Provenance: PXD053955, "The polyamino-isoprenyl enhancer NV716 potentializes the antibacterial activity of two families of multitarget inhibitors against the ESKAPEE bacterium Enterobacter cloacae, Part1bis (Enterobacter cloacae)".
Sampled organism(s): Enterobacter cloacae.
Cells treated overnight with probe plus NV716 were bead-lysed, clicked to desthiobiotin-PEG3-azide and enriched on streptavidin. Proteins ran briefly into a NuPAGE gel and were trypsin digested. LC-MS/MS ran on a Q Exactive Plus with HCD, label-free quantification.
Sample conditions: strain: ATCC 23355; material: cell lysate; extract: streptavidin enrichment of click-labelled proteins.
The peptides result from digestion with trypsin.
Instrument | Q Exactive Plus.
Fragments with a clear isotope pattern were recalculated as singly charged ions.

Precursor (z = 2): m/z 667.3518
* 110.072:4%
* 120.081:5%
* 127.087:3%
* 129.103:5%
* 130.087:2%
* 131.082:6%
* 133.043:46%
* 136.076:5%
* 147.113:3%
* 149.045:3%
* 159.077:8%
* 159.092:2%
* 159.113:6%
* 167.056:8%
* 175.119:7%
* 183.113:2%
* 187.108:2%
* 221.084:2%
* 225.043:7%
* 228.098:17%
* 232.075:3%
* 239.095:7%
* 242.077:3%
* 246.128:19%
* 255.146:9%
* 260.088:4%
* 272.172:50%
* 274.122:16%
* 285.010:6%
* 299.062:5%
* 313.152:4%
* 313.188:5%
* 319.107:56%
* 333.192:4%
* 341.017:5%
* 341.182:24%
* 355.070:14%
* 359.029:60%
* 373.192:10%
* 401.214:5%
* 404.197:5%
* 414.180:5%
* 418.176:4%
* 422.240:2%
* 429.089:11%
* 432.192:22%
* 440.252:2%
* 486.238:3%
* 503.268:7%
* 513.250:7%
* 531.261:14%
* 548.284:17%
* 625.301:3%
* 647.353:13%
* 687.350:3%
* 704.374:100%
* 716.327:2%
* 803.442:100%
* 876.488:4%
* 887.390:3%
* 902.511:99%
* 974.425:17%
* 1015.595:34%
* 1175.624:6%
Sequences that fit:
#1 SAC(cam)IVVGVFEPR - 0.99
Modifications: carbamidomethylation on C3
Elemental formula: C59H96N16O17S
Monoisotopic mass: 1332.6860 Da
Bond coverage: 10 of 11
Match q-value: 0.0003
Order taken from the database: S1-A2
Matched peaks: 120.081 is immonium F, 131.082 is a2, 133.043 is immonium C(cam), 159.077 is b2, 175.119 is y1, 232.075 is int(AC(cam)), 246.128 is int(C(cam)I-CO), 255.146 is y2-NH3, 272.172 is y2, 274.122 is int(C(cam)I), 319.107 is b3, 373.192 is int(C(cam)IV), 401.214 is y3, 404.197 is a4, 414.180 is b4-H2O, 432.192 is b4, 503.268 is a5, 513.250 is b5-H2O, 531.261 is b5, 548.284 is y4, 647.353 is y5, 687.350 is b7, 704.374 is y6, 803.442 is y7, 902.511 is y8, 1015.595 is y9, 1175.624 is y10